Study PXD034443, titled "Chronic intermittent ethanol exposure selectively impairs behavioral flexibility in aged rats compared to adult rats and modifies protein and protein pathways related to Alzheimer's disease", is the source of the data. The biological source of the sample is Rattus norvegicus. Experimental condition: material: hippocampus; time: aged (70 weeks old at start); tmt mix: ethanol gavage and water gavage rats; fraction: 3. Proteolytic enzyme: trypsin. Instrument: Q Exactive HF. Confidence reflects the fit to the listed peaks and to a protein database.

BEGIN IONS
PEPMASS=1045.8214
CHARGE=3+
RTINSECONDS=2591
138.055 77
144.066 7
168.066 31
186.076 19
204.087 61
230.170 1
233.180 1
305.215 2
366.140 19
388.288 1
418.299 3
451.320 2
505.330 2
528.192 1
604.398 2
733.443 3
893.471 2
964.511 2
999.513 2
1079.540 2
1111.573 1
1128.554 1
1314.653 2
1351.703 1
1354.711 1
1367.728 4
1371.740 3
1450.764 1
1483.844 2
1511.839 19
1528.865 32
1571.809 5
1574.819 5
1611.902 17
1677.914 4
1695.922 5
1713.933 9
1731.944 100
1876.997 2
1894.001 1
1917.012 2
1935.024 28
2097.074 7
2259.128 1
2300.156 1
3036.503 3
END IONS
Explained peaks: y1 +K[+304.2071] (451.32), y7 (1111.57), b1 +[+304.2071]-L (418.30), b2 +S (505.33), b3 +V (604.40), b4 +E (733.44), b5 +C[+57.0215] (893.47), b6 +A (964.51), ox HexNAc fragment (138.06), ox HexNAc fragment (144.07), ox HexNAc-2H2O (168.07), ox HexNAc-H2O (186.08), ox HexNAc (204.09), ox HexHexNAc (366.14), ox Hex2HexNAc (528.19), Y0 (1528.87), Y1 (1731.94), Y2 (1935.02), Y3 (2097.07), Y4 (2259.13), cleaved tag (305.22)
Putative peptide: [+304.2071]-LSVEC[+57.0215]ANK[+304.2071], glycosylated (about 1607 Da of glycan, composition uncertain) [fairly high]